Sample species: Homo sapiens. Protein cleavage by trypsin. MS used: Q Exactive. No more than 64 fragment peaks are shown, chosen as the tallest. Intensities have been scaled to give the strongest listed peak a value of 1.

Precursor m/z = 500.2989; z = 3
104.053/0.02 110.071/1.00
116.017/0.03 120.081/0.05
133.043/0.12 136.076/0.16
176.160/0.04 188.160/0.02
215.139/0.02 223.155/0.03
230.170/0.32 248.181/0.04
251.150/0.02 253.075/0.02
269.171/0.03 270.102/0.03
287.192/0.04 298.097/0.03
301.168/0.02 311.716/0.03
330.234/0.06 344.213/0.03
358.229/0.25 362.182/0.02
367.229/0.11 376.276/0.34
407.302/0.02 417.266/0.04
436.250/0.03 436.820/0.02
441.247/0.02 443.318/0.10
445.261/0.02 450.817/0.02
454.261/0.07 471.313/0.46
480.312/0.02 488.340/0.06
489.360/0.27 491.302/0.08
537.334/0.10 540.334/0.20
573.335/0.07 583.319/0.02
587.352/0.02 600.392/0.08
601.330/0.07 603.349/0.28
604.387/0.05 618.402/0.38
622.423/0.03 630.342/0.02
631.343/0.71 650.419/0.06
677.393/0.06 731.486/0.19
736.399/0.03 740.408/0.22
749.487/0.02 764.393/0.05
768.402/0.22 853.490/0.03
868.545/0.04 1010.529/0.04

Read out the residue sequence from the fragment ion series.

The neutral mass of the precursor (m/z 500.2989, 3+) is 1497.875 Da.

Take water plus a proton (19.018) as the start and read the y series from the C-terminus:
y1 376.276: +357.258 = K(+229.16)
y2 489.360: +113.084 = L/I
y3 618.402: +129.042 = E
y4 731.486: +113.084 = L/I
y5 868.545: +137.059 = H
Step from the last y ion to MH+: 630.34 = a gap, left open

Reading from the N-terminal end, the b series starts at a proton (1.007):
b1 287.192: +286.185 = G with the terminal +229.16
b2 358.229: +71.037 = A
b3 471.313: +113.084 = L/I
b4 631.343: +160.030 = C(+57.02)
b5 768.402: +137.059 = H
b7 1010.529: +242.127 = a gap that could be E + L/I
What is left from the last b ion to MH+ less water: 470.34 = a gap that could be K(+229.16) + L/I

For the matched peptide, [TMT6plex]-GALC[Carbamidomethyl]HLELK[TMT6plex], the calculated mass is 1497.874 Da. The masses do not tell L from I, so that choice is not read from the ladders.

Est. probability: 99%
Annotation: y1 (376.28) | y2 (489.36) | y3 (618.40) | y4 (731.49) | y5 (868.55) | b1 (287.19) | b2 (358.23) | b3 (471.31) | b4 (631.34) | b5 (768.40) | b6^2+ (441.25) | b7 (1010.53) | y3-18 (600.39) | a2 (330.23) | a3 (443.32) | a4 (603.35) | a5 (740.41) | int HL-28 (223.16) | int HL (251.15) | int C[Carbamidomethyl]H-28 (270.10) | int C[Carbamidomethyl]H (298.10) | imm H (110.07) | imm C(cam) (133.04) | cleaved tag (230.17)